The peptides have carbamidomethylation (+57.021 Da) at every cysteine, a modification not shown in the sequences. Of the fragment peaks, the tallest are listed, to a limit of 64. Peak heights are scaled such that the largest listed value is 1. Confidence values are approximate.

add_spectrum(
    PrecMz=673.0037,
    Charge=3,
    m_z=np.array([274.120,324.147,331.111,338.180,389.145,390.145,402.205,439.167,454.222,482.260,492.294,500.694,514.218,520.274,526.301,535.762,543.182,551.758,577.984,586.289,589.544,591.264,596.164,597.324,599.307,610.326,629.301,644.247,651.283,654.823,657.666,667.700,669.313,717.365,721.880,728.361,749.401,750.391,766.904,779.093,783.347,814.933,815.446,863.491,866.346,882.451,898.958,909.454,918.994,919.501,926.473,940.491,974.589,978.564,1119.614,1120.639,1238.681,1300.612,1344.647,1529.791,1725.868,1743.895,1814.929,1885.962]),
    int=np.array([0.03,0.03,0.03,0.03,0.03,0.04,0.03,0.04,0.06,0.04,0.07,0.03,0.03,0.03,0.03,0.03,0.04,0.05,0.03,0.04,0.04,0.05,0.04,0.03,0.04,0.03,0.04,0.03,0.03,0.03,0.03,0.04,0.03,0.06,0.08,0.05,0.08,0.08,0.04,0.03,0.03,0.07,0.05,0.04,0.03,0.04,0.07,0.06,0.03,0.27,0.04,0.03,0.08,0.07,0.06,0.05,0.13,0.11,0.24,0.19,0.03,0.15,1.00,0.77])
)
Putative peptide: MAADVSWHSLGLEQGFLR - 99%
Mods: none; Formula: C90H137N25O26S; Precursor error: +0.3 ppm; Intensity explained: 59%; Cleavages seen: 10 of 17; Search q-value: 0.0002; Source protein: Phosphatidylinositol-glycan-specific phospholipase D (GPLD1, P80108); Protein positions: 126-143; Organism: Homo sapiens; Neutral mass: 2015.989 Da; Residues whose order the peaks leave open: W7-H8, S9-L10, G11-L12, E13-Q14, G15-R18
Fragment annotation:
492.294,y4
749.401,y6
919.501,y8
1119.614,y10
721.880,y12 2+
1529.791,y13
814.933,y14 2+
1743.895,y15
1814.929,y16
1885.962,y17
274.120,b3
389.145,b4
1238.681,y11-H2O
1725.868,y15-H2O
898.958,y16-H2O 2+
783.347,b15-NH3 2+
324.147,internal-WH
338.180,internal-HSL

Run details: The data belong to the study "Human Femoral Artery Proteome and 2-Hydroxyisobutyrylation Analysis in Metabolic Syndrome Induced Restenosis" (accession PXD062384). This one is from Homo sapiens. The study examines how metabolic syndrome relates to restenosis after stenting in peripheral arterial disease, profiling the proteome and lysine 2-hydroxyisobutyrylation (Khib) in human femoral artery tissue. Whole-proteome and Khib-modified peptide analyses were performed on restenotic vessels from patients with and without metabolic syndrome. Protease for the digest: trypsin. Mass spectrometer: timsTOF Pro. The software merged each recognised isotope cluster into one peak at charge 1.